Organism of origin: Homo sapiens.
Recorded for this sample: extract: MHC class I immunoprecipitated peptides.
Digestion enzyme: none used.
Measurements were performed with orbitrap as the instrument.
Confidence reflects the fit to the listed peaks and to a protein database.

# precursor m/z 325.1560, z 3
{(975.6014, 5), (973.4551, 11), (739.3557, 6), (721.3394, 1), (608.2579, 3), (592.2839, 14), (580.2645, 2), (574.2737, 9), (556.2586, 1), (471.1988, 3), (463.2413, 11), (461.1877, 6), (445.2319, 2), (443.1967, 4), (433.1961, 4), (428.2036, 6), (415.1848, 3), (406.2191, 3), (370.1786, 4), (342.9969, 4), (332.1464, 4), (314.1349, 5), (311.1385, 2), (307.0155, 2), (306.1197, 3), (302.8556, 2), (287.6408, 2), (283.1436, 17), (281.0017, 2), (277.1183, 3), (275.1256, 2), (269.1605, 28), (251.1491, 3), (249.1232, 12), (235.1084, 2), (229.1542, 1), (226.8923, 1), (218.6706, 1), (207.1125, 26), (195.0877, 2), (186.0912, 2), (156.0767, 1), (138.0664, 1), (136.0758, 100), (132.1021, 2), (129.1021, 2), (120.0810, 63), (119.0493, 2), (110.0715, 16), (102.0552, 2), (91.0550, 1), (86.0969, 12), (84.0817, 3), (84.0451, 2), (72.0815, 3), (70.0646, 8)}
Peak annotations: y1 +L at 132.1021, y2 +H at 269.1605, y3 +H at 406.2191, y4 +G at 463.2413, y5 +E at 592.2839, y6 +F at 739.3557, y6^2 at 370.1786, b2 +AY at 235.1084, y2-18 at 251.1491, y4-18 at 445.2319, y5-18 at 574.2737, y5-18^2 at 287.6408, y6-18 at 721.3394, a2 at 207.1125, p at 973.4551, int GH at 195.0877, int FE-28 at 249.1232, int HH at 275.1256, int FE at 277.1183, int YF-28 at 283.1436, int YF at 311.1385, int GHH at 332.1464, int EGHH at 461.1877, int FEGH at 471.1988, Imm-E-18 at 84.0451, Imm-L/I at 86.0969, Imm-E at 102.0552, Imm-H at 110.0715, Imm-F at 120.0810, Imm-Y at 136.0758
Ranked matches: {"AYFEGHHL": 0.99}
Modified residues: none | Precursor mass error: +0.8 ppm | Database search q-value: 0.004 | Protein: E3 ubiquitin-protein ligase TTC3 (TTC3, P53804) | Location: 1383-1390 | Taxon: Homo sapiens | Observed mass: 972.446 Da | Residues the ladder does not order: A1-Y2